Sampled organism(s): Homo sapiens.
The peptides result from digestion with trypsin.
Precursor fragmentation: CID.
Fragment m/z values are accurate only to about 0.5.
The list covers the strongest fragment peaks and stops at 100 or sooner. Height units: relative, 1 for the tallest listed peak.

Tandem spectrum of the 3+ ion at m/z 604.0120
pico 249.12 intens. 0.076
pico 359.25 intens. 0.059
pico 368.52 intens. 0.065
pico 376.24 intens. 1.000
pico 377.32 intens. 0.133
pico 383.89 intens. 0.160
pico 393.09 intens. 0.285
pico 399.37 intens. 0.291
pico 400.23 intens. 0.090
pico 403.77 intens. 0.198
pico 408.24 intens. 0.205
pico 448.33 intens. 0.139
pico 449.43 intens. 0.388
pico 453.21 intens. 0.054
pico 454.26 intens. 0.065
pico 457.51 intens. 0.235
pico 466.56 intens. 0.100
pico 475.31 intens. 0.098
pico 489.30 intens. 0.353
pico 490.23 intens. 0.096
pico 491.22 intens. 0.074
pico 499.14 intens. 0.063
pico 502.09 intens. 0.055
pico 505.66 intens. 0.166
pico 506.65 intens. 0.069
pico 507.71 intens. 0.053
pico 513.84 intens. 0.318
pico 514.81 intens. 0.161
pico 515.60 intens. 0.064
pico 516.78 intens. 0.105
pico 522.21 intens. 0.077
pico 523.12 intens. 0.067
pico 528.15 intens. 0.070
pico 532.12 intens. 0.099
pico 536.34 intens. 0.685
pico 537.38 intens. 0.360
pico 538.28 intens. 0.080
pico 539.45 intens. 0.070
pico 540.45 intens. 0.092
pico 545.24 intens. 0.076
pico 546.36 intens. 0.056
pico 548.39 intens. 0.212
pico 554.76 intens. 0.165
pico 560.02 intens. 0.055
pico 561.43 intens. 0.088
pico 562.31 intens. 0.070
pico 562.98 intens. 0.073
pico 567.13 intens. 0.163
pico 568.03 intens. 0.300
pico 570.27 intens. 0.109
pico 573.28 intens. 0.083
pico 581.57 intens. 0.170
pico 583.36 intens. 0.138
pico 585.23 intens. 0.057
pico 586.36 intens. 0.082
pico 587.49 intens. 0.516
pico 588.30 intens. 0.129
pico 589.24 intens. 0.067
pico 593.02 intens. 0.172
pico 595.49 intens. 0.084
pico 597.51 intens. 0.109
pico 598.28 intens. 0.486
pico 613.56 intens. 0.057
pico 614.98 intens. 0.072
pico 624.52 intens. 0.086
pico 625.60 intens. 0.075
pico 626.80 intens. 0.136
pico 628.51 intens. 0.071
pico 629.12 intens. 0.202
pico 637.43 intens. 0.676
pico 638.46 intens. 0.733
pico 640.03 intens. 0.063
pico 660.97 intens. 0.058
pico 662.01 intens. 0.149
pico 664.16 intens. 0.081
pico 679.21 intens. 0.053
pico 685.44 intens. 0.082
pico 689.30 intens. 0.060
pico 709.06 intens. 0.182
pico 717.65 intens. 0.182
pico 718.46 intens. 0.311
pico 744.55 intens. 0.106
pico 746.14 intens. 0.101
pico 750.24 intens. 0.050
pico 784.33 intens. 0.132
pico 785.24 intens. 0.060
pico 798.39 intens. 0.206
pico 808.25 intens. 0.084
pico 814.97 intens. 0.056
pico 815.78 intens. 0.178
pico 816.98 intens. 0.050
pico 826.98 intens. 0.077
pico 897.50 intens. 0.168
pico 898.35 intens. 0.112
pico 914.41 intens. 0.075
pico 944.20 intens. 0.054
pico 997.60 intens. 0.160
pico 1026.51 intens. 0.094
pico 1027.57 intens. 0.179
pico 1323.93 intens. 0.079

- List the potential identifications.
  * (+229.16)-LDQVLVEFTC(+57.02)K(+229.16), probability 0.99

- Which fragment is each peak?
  359.25 (y1-17); 376.24 (y1); 377.32 (y1 iso1); 449.43 (b6^2); 457.51 (y5^2); 513.84 (b7^2); 536.34 (y2); 586.36 (b3); 587.49 (b8^2); 598.28 (p-18^3); 637.43 (y3); 685.44 (b4); 709.06 (b10-18^2); 784.33 (y4); 785.24 (y4 iso1); 798.39 (b5); 897.50 (b6); 898.35 (b6 iso1); 1026.51 (b7)

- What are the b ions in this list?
  b3, b4, b5, b6, b7 and b8.

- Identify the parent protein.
  Exostosin-like 3 (EXTL3, O43909), residues 391 to 401.

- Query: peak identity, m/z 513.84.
  The m/z 513.84 peak is b7^2, meaning the first 7 residues (LDQVLVE), charge 2+.

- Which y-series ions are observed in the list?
  y1, y2, y3, y4 and y5.